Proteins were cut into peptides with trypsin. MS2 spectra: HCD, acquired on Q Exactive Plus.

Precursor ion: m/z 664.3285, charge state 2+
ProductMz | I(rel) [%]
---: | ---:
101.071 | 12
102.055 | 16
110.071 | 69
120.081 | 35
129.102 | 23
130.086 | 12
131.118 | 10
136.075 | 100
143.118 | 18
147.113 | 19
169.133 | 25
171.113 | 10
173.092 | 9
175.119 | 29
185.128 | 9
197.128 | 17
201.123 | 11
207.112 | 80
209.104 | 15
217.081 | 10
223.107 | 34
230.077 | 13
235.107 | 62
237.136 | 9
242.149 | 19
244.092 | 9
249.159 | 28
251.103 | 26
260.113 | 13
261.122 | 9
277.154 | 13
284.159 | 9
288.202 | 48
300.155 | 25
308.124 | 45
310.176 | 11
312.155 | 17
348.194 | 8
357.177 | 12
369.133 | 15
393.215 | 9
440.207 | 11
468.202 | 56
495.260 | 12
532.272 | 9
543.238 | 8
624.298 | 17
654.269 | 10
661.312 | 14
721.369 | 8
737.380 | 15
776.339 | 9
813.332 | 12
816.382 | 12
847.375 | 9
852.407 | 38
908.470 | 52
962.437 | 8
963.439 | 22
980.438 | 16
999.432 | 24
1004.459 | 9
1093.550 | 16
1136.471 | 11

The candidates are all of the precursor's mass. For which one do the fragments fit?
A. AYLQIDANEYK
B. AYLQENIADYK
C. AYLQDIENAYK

Chosen: C (AYLQDIENAYK). Matched b and y fragment ions: 7 for A, 6 for B and 9 for C.

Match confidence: very strong
Labelled peaks: 101.071 = immonium Q, 102.055 = immonium E, 129.102 = y1-H2O, 130.086 = y1-NH3, 136.075 = immonium Y, 147.113 = y1, 207.112 = a2, 235.107 = b2, 310.176 = y2, 348.194 = b3, 357.177 = internal LQD, 495.260 = y4, 624.298 = y5, 737.380 = y6, 816.382 = b7-NH3, 852.407 = y7, 963.439 = y8-NH3, 1093.550 = y9